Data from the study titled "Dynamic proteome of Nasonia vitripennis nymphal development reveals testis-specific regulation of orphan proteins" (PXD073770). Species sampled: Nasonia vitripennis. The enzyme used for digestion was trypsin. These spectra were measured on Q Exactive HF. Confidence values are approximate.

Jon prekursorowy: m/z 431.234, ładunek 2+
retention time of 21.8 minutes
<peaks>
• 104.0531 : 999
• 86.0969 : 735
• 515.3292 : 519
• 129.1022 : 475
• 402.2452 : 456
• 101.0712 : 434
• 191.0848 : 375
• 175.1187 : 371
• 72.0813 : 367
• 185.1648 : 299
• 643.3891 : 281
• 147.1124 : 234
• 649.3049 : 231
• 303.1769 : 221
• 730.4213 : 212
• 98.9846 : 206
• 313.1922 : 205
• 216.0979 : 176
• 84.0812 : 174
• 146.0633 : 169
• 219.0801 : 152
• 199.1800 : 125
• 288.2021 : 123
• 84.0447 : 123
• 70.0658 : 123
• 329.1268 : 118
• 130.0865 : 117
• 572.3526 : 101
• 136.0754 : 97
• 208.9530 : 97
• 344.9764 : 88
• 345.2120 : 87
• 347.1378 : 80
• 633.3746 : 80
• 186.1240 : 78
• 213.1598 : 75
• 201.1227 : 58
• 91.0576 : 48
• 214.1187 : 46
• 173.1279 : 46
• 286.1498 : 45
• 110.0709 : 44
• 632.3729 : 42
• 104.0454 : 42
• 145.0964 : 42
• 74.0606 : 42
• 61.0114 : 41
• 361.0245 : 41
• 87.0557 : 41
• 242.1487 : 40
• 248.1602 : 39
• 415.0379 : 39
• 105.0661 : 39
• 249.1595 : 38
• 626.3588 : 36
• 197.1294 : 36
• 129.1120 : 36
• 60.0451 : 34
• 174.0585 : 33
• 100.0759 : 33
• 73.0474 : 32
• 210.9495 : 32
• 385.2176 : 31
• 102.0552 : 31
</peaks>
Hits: {"MSQLVQR": "99%"}
Modifications: none
Molecular formula: C35H64N12O11S
Calculated monoisotopic mass: 860.4538 Da
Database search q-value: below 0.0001
Residues whose order the peaks leave open: none
Peak labels: Imm-S at 60.0451 | Imm-V at 72.0813 | Imm-Q-NH3 at 84.0447 | Imm-L/I at 86.0969 | Imm-Q at 101.0712 | Imm-M at 104.0531 | Imm-R at 129.1120 | y1 at 175.1187 | LV-CO internal at 185.1648 | a2 at 191.0848 | LV internal at 213.1598 | SQ internal at 216.0979 | b2 at 219.0801 | QL internal at 242.1487 | y2-NH3 at 286.1498 | y2 at 303.1769 | b3-H2O at 329.1268 | b3 at 347.1378 | y3-NH3 at 385.2176 | y3 at 402.2452 | y4 at 515.3292 | y5-NH3 at 626.3588 | y5 at 643.3891 | y6 at 730.4213